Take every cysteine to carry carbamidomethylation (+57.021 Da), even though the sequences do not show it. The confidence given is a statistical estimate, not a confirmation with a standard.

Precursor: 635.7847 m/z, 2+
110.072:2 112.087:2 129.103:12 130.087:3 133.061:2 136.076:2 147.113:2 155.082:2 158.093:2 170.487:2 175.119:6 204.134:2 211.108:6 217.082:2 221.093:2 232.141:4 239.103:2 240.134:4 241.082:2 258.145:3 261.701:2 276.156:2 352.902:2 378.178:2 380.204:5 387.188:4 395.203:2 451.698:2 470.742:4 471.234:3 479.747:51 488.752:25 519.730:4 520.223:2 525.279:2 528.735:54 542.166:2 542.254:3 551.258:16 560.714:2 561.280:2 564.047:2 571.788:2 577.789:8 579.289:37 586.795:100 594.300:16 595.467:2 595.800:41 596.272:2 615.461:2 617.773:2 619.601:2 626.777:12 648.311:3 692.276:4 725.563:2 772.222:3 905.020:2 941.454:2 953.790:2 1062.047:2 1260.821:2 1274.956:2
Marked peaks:
175.119 y1+ +R
232.141 y2+ +G
395.203 y3+ +Y
579.289 y5+ +PS
451.698 y7++ +RS[Phospho]
528.735 y9++ +GP
525.279 b5+
692.276 b6+ +S[Phospho]
158.093 y1-NH3+
378.178 y3-NH3+
561.280 y5-H2O+
648.311 y6-H3PO4+
479.747 y9-H3PO4++
519.730 y9-H2O++
594.300 b6-H3PO4+
941.454 b9-H3PO4+
586.795 p-H3PO4++
626.777 p-H2O++
155.082 int(GP)
221.093 int(YG)
112.087 imm. R-NH3
136.076 imm. Y
Proposed peptide: VDGPRS[Phospho]PSYGR, 0.99
Modifications: phosphorylation on S6; Molecular formula: C50H80N17O20P; Calculated mass: 1269.5503 Da; Mass error: +3.6 ppm; Share of listed intensity explained: 63%; Bond coverage: 7 of 10; Measured neutral mass: 1269.555 Da; Stretches of unproven order: V1-D2, G3-P4, P7-S8

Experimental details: This one is from Mus musculus. Experimental condition: material: cerebellar neural progenitor cells (primary culture); extract: phosphopeptides. Proteins were subjected to digestion with trypsin. The measurements were made on LTQ Orbitrap Elite.